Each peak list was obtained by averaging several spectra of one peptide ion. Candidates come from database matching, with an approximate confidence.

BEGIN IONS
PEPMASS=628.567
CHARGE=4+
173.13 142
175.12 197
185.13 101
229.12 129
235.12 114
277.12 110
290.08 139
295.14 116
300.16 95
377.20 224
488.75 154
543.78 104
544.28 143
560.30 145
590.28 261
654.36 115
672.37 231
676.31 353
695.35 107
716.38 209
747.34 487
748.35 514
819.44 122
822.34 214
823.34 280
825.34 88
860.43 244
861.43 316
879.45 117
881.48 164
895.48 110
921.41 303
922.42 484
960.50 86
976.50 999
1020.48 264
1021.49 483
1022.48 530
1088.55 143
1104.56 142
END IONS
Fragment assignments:
175.12 y1
488.75 y8^2
543.78 y9-H2O^2
560.30 y4
654.36 b7-H2O
672.37 b7
695.35 b13-H2O^2
716.38 y6
819.44 b8
861.43 y7-H2O
879.45 y7
976.50 y8
1104.56 y9
Sequence: KAAISNSFC(cam)EVSLQPYGVFTHR
ID confidence: probable
Modified residues: carbamidomethylation on C9
Calculated mass: 2510.2376 Da
Share of listed intensity explained: 32%
Bonds covered: 8 of 21
From protein: N-acetyl-gamma-glutamyl-phosphate reductase (argC, P11446)

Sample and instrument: Species sampled: Escherichia coli. These are HCD spectra.